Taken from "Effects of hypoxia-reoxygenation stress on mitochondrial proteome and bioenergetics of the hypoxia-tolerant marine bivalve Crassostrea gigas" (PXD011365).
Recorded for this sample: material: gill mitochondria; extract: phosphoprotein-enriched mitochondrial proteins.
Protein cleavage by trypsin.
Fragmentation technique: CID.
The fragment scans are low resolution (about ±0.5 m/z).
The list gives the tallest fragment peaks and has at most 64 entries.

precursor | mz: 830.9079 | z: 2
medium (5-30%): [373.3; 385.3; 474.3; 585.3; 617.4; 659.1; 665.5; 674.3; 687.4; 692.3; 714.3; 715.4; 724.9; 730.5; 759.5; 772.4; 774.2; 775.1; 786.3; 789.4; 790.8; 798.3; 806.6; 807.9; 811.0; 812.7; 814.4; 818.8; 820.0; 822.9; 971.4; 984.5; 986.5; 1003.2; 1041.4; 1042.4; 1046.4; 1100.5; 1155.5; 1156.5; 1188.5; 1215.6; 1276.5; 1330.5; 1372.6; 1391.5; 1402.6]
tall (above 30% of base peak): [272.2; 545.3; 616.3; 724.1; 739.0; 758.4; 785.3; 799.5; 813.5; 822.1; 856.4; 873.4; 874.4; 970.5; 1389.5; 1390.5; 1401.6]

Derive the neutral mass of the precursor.
Multiplying (m/z − 1.00728) by 2 gives a neutral mass of 1659.801 Da.

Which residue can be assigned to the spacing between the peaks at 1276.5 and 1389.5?
Difference 113.0, in line with leucine or isoleucine (L/I) (residue mass 113.1).

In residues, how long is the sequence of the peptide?
Number of residues: 15.

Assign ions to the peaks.
y2 (272.2), y3 (385.3), y5 (585.3), y6 (714.3), y7 (785.3), y8 (856.4), y9 (970.5), y10 (1041.4), y11 (1155.5), y12++ (665.5), y13++ (739.0), b12 (1276.5), b13 (1389.5), b6-NH3 (674.3), b11-NH3 (1188.5), b13-NH3 (1372.6), parent-H2O++ (822.1), y9 13C (971.4), y10 13C (1042.4), y11 13C (1156.5), b13 13C (1390.5)

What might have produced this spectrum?
LAFC[Propionamide]NANAAEEALPR
Match confidence: 0.90

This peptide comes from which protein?
Glycerol-3-phosphate dehydrogenase (A0A8W8L148), residues 555 to 569; number of other genes with the same peptide: 1.

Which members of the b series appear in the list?
b12 and b13.

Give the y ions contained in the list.
y2, y3, y5, y6, y7, y8, y9, y10, y11, y12 and y13.